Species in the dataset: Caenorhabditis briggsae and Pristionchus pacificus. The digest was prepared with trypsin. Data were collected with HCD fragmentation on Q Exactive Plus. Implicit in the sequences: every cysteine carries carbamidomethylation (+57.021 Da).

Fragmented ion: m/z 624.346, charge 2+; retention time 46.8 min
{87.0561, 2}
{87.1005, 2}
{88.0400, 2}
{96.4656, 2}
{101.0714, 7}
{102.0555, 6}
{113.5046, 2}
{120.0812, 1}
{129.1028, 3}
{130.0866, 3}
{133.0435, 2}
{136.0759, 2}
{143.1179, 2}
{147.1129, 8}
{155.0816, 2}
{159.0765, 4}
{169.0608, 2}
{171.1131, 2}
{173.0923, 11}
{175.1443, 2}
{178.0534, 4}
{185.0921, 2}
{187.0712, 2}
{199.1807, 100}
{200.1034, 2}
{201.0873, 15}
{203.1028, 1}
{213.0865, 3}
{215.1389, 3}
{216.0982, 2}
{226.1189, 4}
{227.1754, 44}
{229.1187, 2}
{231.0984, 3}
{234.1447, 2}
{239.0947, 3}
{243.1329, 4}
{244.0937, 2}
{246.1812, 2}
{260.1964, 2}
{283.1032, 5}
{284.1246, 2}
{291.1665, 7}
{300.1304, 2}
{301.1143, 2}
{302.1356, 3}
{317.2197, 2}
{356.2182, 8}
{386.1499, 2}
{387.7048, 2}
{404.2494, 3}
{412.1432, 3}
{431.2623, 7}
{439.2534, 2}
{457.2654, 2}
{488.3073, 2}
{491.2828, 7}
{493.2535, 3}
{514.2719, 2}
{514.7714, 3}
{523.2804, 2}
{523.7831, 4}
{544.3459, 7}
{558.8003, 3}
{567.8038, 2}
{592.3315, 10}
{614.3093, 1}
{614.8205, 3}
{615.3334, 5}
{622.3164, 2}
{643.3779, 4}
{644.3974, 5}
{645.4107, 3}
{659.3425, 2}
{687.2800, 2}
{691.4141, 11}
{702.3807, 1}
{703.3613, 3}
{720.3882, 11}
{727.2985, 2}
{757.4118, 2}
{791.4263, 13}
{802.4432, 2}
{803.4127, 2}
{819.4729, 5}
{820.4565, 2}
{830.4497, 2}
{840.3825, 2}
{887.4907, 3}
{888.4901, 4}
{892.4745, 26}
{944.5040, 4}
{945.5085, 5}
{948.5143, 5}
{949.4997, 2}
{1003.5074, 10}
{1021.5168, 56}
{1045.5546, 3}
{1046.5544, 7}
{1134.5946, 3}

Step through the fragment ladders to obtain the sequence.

The precursor ion (m/z 624.346, charge 2+) has a neutral mass of 1246.677 Da.

The y ions, taken from the C-terminus, build up from water plus a proton (19.018):
y1 147.1129: +128.0951 = K
y2 234.1447: +87.0318 = S
y3 291.1665: +57.0218 = G
y4 404.2494: +113.0829 = L/I
y5 491.2828: +87.0334 = S
y6 592.3315: +101.0487 = T
y7 720.3882: +128.0567 = Q
y8 791.4263: +71.0381 = A
y9 892.4745: +101.0482 = T
y10 1021.5168: +129.0423 = E
y11 1134.5946: +113.0778 = L/I
Going from the last y ion to the whole peptide (MH+): 113.09 = L/I

The b-ion series, read from the N-terminus, with a start of 1.007 (one proton):
b2 227.1754: +226.1681 = a gap consistent with L/I + L/I
b3 356.2182: +129.0428 = E
b4 457.2654: +101.0472 = T
b(n) 757.4118: +300.1464 = a gap, left open

Result: LIETAQTSLGSK, 1246.677 Da (calculated). Telling L from I takes more than these masses.

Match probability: 0.99
Marked peaks:
101.0714 Imm-Q
102.0555 Imm-E
129.1028 y(1)-H2O+
130.0866 y(1)-NH3+
143.1179 int(LG-CO)
147.1129 y(1)+
155.0816 int(TA-H2O)
171.1131 int(LG)
173.0923 int(TA)
199.1807 a(2)+
200.1034 int(AQ)
203.1028 int(ET-CO)
213.0865 int(ET-H2O)
215.1389 int(IE-CO)
227.1754 b(2)+
231.0984 int(ET)
234.1447 y(2)+
243.1329 int(IE)
284.1246 int(ETA-H2O)
291.1665 y(3)+
302.1356 int(ETA)
356.2182 b(3)+
387.7048 y(8)-NH3++
404.2494 y(4)+
439.2534 b(4)-H2O+
457.2654 b(4)+
491.2828 y(5)+
558.8003 y(11)-H2O++
567.8038 y(11)++
592.3315 y(6)+
702.3807 y(7)-H2O+
703.3613 y(7)-NH3+
720.3882 y(7)+
757.4118 b(7)+
791.4263 y(8)+
892.4745 y(9)+
1003.5074 y(10)-H2O+
1021.5168 y(10)+
1134.5946 y(11)+